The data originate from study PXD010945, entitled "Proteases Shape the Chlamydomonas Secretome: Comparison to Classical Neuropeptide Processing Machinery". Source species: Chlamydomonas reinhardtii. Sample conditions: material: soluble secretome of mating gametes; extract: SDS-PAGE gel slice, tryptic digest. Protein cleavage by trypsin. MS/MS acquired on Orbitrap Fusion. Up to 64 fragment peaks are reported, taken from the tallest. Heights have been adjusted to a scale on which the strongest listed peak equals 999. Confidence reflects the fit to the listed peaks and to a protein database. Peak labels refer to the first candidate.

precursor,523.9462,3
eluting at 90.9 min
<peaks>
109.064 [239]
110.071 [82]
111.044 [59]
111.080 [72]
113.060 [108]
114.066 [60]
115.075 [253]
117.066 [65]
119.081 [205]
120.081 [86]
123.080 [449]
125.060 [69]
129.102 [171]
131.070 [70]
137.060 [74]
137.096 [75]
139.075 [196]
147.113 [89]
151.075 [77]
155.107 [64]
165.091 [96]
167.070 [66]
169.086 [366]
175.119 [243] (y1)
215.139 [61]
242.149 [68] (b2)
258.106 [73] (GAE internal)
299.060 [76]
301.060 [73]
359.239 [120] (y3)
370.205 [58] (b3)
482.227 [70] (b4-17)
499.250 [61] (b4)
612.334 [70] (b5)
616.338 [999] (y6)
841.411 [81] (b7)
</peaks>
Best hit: LQQELNDIGAEIAR [0.99]
Modified residues: none
Elemental formula: C66H112N20O24
Calculated mass: 1568.8158 Da
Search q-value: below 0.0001
From protein: HNH nuclease domain-containing protein (CHLRE_02g111300v5, A8I392)
Taxon: Chlamydomonas reinhardtii
Measured neutral mass: 1568.817 Da
Order not fixed by the main ion series: L1-Q2, N6-D7, G9-E11, I12-A13